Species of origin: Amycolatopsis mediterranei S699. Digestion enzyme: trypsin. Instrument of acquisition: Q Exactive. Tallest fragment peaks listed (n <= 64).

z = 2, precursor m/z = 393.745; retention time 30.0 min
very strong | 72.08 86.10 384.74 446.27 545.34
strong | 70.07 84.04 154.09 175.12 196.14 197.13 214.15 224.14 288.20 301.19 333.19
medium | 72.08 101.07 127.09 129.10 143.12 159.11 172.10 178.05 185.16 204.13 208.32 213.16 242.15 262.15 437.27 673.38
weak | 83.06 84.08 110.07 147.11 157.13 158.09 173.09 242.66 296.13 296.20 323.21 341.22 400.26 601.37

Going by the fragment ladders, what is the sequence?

With m/z 393.745 and charge 2+, the precursor has a neutral mass of 785.475 Da.

With water plus a proton (19.018) as the starting point, the y ladder from the C-terminus reads:
y1 175.12: +156.10 = R
y2 262.15: +87.03 = S
y3 333.19: +71.04 = A
y4 446.27: +113.08 = L/I
y5 545.34: +99.07 = V
The last y ion falls 241.14 short of MH+, which corresponds to possibly L/I + Q (order not shown)

b ladder, read from the N-terminal end, beginning with a proton (1.007):
b2 242.15: +241.14 = possibly L/I + Q (order not shown)
b3 341.22: +99.07 = V

So far the sequence reads <gap 241.14>VLASR, with masses in place of the unread parts. Any L could be I.

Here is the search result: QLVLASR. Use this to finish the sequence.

QL weighs 241.143, for the gap of 241.14.
Whole peptide: calculated 785.476 Da, measured 785.475.

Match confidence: 0.99
Peaks accounted for: y1 = 175.12, y2 = 262.15, y3 = 333.19, y4 = 446.27, y5 = 545.34, b2 = 242.15, b3 = 341.22, y1-NH3 = 158.09, b2-H2O = 224.14, b3-H2O = 323.21, b4-NH3 = 437.27, a1 = 101.07, a2 = 214.15, prec-H2O++ = 384.74, int. LV-CO = 185.16, int. LV = 213.16, imm. V = 72.08, imm. Q-NH3 = 84.04, imm. L/I = 86.10